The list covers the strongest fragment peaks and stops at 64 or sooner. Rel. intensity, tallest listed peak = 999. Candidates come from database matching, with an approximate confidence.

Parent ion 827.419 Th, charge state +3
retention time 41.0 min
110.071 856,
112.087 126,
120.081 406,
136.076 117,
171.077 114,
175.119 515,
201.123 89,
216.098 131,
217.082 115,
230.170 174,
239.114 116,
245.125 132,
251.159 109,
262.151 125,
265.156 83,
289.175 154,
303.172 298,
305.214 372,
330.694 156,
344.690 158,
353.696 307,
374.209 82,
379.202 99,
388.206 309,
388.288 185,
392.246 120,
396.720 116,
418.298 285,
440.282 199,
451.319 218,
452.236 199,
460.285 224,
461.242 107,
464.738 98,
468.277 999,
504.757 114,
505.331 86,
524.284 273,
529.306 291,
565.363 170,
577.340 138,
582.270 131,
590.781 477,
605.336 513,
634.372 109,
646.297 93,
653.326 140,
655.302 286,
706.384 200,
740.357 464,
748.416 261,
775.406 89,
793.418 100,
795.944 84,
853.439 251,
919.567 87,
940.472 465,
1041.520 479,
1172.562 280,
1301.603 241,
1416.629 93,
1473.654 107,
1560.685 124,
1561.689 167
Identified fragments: 120.08 (imm F) | 305.21 (whole tag) | 418.30 (b1+) | 451.32 (y1+) | 505.33 (b2+) | 565.36 (y2+) | 634.37 (b3+) | 748.42 (b4+)
Sequence: [+304.2071]-ISENM[+15.9949]NLQFENQM[+15.9949]NK[+304.2071] (confidence 90%)
PTMs: a TMTpro tag on the N-terminus, oxidation on M5, oxidation on M13 and a TMTpro tag on K15 | Elemental formula: C92[13C]14H172N24[15N]4O35S2 | Theoretical neutral mass: 2479.2332 Da | Share of listed intensity explained: 13% | Order not shown by the fragments: M5-M13

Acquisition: Biological source: Homo sapiens. Conditions of this sample: strain: LNCaP; material: nuclear lysate. The proteins were cleaved with trypsin. The instrument in this experiment was Orbitrap Exploris 480; ions were fragmented by HCD.